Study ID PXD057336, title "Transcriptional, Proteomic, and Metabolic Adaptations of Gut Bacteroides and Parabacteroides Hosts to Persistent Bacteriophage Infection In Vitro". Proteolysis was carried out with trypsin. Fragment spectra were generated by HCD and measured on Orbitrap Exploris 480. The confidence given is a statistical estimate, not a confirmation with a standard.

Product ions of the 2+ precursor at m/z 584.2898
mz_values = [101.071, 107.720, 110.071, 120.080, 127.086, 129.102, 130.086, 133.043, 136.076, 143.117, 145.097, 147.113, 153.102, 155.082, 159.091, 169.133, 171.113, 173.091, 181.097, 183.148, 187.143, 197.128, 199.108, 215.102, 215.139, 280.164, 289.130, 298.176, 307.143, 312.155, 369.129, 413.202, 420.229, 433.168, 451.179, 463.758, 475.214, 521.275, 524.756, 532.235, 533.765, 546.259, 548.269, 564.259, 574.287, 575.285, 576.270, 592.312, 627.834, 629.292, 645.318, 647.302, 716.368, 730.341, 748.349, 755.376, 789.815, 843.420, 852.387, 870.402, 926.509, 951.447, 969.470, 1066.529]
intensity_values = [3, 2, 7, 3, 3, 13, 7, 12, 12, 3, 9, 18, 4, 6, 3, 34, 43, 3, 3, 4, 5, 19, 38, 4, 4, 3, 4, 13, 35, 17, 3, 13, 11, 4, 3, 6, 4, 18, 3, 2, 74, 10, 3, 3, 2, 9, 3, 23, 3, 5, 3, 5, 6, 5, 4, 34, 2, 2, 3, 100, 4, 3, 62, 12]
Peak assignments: {"147.113": "y1", "307.143": "y2", "420.229": "y3", "521.275": "y4", "592.312": "y5", "755.376": "y6", "870.402": "y7", "969.470": "y8", "1066.529": "y9", "533.765": "y9 2+", "199.108": "b2", "298.176": "b3", "413.202": "b4", "576.270": "b5", "647.302": "b6", "748.349": "b7", "129.102": "y1-H2O", "130.086": "y1-NH3", "289.130": "y2-H2O", "852.387": "y7-H2O", "524.756": "y9-H2O 2+", "181.097": "b2-H2O", "280.164": "b3-H2O", "629.292": "b6-H2O", "730.341": "b7-H2O", "843.420": "b8-H2O", "171.113": "a2", "548.269": "a5", "575.285": "precursor-H2O 2+", "145.097": "AT-CO internal", "155.082": "AT-H2O internal", "169.133": "PV-CO internal", "173.091": "AT internal", "187.143": "TL-CO internal", "197.128": "PV internal", "215.102": "VD internal", "215.139": "TL internal", "312.155": "PVD internal", "451.179": "DYAT internal", "546.259": "PVDYA internal", "133.043": "C(cam) immonium", "136.076": "Y immonium"}
Peptide call: TPVDYATLC(+57.02)K, 99%
Modified residues: carbamidomethylation on C9
Molecular formula: C51H82N12O17S
Precursor mass error: +0.8 ppm
Share of listed intensity explained: 90%
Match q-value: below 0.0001
Stretches of unproven order: none